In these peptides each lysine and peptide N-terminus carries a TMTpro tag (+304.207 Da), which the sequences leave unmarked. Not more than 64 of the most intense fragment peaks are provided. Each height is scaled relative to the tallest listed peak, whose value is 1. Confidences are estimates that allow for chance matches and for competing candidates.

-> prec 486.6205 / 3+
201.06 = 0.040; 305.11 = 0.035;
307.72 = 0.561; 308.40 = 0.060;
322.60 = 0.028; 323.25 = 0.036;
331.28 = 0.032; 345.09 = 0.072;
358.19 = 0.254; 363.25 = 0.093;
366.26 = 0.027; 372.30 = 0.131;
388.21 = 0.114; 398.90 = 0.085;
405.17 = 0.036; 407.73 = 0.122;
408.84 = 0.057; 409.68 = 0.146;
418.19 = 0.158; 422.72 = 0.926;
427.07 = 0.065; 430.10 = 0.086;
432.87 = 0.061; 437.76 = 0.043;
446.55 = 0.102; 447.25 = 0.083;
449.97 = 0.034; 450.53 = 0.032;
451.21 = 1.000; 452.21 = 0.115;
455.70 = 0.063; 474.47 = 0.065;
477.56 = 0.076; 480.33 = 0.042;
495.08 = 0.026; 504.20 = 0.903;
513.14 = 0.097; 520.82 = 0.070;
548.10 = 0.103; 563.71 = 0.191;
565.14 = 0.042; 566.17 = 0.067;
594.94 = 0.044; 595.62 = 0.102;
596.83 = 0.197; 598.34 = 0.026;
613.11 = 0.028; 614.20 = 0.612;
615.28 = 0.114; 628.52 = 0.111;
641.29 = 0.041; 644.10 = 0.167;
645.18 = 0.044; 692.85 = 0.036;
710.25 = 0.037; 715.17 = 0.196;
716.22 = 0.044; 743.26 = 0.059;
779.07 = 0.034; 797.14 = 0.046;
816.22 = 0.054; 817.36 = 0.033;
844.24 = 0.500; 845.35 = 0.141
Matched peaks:
ion	m/z
y(1)	451.21
y(2)	614.20
y(2)^2+	307.72
y(3)	743.26
y(3)^2+	372.30
y(4)^2+	407.73
y(6)^2+	520.82
b(1)	418.19
b(3)	644.10
b(4)	715.17
b(4)^2+	358.19
b(5)	844.24
b(5)^2+	422.72
b(6)^2+	504.20
y(1) isotope	452.21
y(2) isotope	615.28
b(3) isotope	645.18
b(4) isotope	716.22
b(5) isotope	845.35
Best candidate: IPEAEYK
Reliability: 0.99
Modified residues: only the fixed ones | Formula: C55[13C]14H110N10[15N]4O19 | Precursor error: -1.8 ppm | Backbone bonds with an ion: 5 of 6 | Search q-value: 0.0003 | Measured neutral mass: 1456.840 Da

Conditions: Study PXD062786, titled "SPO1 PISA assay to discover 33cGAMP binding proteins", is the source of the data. Sample origin: Bacillus phage SPO1. The study asks which proteins in Bacillus phage SPO1-infected cell lysate bind the bacterial immune signal 3′3′-cGAMP, as part of discovering the anti-CBASS protein Acb4. Lysates were incubated with buffer, 3′3′-cGAMP or 3′3′-cGG, heated across a temperature gradient, and the soluble proteins were compared by TMT-multiplexed proteome integral solubility alteration (PISA) proteomics. The sample: material: phage-infected cell lysate; extract: soluble protein after heat treatment (PISA); multiplexed conditions: buffer control, 3′3′-cGAMP 200 µM, 3′3′-cGG 200 µM; heat gradient 48–58 °C. The digestion used trypsin. Spectra were acquired by CID fragmentation; the instrument was Orbitrap Eclipse. Fragment m/z values are accurate only to about 0.5.